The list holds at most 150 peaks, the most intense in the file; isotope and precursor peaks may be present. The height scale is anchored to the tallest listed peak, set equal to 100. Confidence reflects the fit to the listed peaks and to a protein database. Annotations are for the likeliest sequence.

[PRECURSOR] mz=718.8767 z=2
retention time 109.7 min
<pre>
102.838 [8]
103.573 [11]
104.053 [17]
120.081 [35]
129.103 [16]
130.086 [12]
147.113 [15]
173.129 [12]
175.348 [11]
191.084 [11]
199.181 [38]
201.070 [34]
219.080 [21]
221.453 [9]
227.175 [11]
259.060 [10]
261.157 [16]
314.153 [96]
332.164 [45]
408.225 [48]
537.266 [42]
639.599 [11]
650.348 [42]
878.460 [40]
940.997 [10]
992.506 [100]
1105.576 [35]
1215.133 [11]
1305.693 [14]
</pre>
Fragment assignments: [(147.113, "y1 +K"), (261.157, "y2 +N"), (408.225, "y3 +F"), (537.266, "y4 +E"), (650.348, "y5 +L"), (878.460, "y7 +DI"), (992.506, "y8 +N"), (1105.576, "y9 +L"), (1305.693, "y11 +SL"), (219.080, "b2 +MS"), (332.164, "b3 +L"), (129.103, "y1-H2O"), (130.086, "y1-NH3"), (201.070, "b2-H2O"), (314.153, "b3-H2O"), (191.084, "a2"), (199.181, "int LL-CO"), (227.175, "int LL"), (104.053, "immonium M"), (120.081, "immonium F")]
Peptide: MSLLNDILEFNK (secure, 99%)
Modifications: none
Chemical formula: C64H105N15O20S
Bonds covered: 10 of 11
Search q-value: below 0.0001
Taxon: Bacillus subtilis
Residues the ladder does not order: D6-I7

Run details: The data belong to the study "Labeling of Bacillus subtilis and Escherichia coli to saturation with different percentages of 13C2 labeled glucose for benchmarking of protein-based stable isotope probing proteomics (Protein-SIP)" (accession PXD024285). The study covers Escherichia coli and Bacillus subtilis subsp. subtilis 6051-HGW. Conditions of this sample: strain: ATCC 6051; material: cells; medium: Bacillus minimal medium with glucose; treatment: glucose-2-13C labeling; dose: 0% 13C2 glucose (natural abundance). Proteolytic enzyme: trypsin. Acquired on Q Exactive Plus with HCD.